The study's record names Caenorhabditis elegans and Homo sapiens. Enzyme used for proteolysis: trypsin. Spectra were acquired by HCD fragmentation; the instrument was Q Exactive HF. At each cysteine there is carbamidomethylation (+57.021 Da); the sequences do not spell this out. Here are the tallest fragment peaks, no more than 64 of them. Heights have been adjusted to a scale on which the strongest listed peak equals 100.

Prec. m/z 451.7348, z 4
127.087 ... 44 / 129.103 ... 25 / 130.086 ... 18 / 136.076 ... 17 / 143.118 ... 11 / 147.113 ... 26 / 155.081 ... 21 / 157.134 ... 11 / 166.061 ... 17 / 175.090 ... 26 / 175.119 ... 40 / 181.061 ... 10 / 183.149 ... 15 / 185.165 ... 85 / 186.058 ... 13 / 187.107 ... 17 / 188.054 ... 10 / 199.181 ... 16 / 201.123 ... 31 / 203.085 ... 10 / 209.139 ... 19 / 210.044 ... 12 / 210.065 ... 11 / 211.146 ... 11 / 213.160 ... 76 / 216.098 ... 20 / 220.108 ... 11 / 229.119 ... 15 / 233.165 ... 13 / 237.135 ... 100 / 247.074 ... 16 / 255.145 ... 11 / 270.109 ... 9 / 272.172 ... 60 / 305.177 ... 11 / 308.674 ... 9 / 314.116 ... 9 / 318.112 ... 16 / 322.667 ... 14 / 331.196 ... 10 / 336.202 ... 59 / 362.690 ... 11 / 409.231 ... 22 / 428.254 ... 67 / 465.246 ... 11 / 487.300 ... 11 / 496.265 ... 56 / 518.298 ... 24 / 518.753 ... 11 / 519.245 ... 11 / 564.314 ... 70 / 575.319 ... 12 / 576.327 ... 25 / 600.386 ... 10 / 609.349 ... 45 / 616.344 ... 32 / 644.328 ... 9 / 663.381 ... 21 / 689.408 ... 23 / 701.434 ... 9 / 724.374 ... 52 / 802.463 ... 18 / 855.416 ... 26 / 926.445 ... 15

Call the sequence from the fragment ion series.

The precursor ion at m/z 451.7348 carries charge 4+, so its neutral mass is 1802.910 Da.

y series, read from the C-terminus, starting from water plus a proton (19.018):
y1 175.119: +156.101 = R
y2 272.172: +97.053 = P
y3 409.231: +137.059 = H
y4 496.265: +87.034 = S
y5 609.349: +113.084 = L/I
y6 724.374: +115.025 = D
y7 855.416: +131.042 = M
y8 926.445: +71.029 = A
How far from the last y ion to MH+? 877.47 = residues not identified by this step

The b-ion series, read from the N-terminus, with a start of 1.007 (one proton):
b2 237.135: +236.128 = a gap that may be H + V (this step gives no order)
b3 336.202: +99.067 = V
b5 564.314: +228.112 = a gap that may be D + L/I, or E + V, or M + P (this step gives no order)
b6 663.381: +99.067 = V

Joining the ladders at b 663.381 and y 926.445: 215.10 = a gap that may be N + T, or Q + S (this step gives no order)

These singly charged ions give only part of the sequence: [236.128 Da]V[228.112 Da]V[215.10 Da]AMDLSHPR. I and L are not distinguished.

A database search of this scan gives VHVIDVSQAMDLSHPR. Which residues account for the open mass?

Gap 236.128 -> VH (236.127)
Gap 228.112 -> ID (228.111)
Gap 215.10 -> SQ (215.091)
Calculated mass 1802.910 Da; observed 1802.910 Da.

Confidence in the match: 0.99
Fragment assignments: {"237.14": "b2", "185.17": "internal VI-CO", "213.16": "internal VI", "564.31": "b5", "272.17": "y2", "336.20": "b3", "496.27": "y4", "724.37": "y6", "609.35": "y5", "175.12": "y1", "201.12": "internal LS", "855.42": "y7", "175.09": "internal AM-CO", "409.23": "y3", "663.38": "b6", "216.10": "internal SQ", "209.14": "a2", "187.11": "internal VS", "247.07": "internal MD", "318.11": "internal AMD", "229.12": "internal ID", "926.45": "y8", "362.69": "y6++", "305.18": "y5++", "465.25": "internal HVID", "518.75": "y9-H2O++", "519.25": "y9-NH3++", "255.15": "y2-NH3", "203.09": "internal AM"}